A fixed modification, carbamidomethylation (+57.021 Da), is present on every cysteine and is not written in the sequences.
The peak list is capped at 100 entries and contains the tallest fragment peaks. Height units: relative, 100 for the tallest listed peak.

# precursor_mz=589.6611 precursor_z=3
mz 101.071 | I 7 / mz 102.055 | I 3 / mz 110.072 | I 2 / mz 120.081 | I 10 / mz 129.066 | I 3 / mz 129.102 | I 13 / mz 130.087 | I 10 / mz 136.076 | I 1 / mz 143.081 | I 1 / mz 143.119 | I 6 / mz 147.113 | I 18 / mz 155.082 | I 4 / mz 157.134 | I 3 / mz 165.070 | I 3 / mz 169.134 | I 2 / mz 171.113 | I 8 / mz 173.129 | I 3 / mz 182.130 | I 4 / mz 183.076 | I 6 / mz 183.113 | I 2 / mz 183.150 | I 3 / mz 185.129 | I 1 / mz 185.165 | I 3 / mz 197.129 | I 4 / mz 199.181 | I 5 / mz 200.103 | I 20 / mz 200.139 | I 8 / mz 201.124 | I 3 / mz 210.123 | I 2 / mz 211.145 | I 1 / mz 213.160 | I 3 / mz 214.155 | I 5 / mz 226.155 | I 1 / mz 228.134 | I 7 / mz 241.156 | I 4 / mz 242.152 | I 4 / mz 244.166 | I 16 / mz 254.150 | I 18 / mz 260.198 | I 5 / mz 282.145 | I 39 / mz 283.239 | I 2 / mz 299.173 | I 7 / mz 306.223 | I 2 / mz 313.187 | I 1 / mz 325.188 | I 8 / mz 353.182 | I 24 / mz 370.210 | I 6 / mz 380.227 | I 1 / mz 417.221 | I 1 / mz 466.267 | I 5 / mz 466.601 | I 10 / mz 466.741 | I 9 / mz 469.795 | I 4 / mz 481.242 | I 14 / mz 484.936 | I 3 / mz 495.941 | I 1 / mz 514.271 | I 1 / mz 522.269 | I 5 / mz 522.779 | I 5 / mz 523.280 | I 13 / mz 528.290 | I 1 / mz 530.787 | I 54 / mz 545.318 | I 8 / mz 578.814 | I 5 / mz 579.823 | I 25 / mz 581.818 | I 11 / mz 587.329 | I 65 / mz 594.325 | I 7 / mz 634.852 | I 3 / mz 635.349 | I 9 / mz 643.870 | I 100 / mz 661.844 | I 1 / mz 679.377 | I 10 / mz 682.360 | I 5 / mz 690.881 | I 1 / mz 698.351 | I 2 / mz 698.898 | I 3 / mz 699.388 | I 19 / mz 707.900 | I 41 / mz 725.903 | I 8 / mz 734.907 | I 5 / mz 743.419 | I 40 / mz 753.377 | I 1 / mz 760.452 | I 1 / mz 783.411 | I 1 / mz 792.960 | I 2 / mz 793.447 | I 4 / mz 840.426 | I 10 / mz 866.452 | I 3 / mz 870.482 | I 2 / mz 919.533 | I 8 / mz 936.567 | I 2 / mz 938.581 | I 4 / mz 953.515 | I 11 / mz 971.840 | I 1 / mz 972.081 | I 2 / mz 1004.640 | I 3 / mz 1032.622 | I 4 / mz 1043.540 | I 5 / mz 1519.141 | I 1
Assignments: 101.071 (immonium Q) | 120.081 (immonium F) | 129.102 (y(1)-18) | 130.087 (y(1)-17) | 143.119 (internal AV-28) | 147.113 (y(1)) | 155.082 (a(2)) | 171.113 (internal AV) | 183.076 (b(2)) | 183.150 (internal LP-28) | 200.103 (internal AQ) | 211.145 (internal LP) | 214.155 (internal QI-28) | 242.152 (internal QI) | 254.150 (a(3)) | 282.145 (b(3)) | 299.173 (internal VAQ) | 313.187 (internal AQI) | 325.188 (a(4)) | 353.182 (b(4)) | 370.210 (internal AVAQ) | 481.242 (b(5)) | 522.269 (y(8)-17^2) | 528.290 (y(4)-17) | 530.787 (y(8)^2) | 545.318 (y(4)) | 578.814 (y(9)-17^2) | 587.329 (y(9)^2) | 594.325 (b(6)) | 643.870 (y(10)^2) | 698.898 (y(11)-18^2) | 699.388 (y(11)-17^2) | 707.900 (y(11)^2) | 734.907 (y(12)-17^2) | 743.419 (y(12)^2) | 792.960 (y(13)^2) | 1043.540 (y(8)-17)
Rank 1: (-17.03)-QAVAQILPFRDQNRK [confident]
Modified residues: cyclisation to pyroglutamate on the N-terminus | Theoretical neutral mass: 1765.9588 Da | Error: +1.5 ppm | Explained intensity: 68% | Backbone bonds with an ion: 8 of 14 | Taxon: Homo sapiens | Measured neutral mass: 1765.961 Da

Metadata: Species: Homo sapiens. Enzyme used for proteolysis: trypsin. Which fragmentation method? HCD.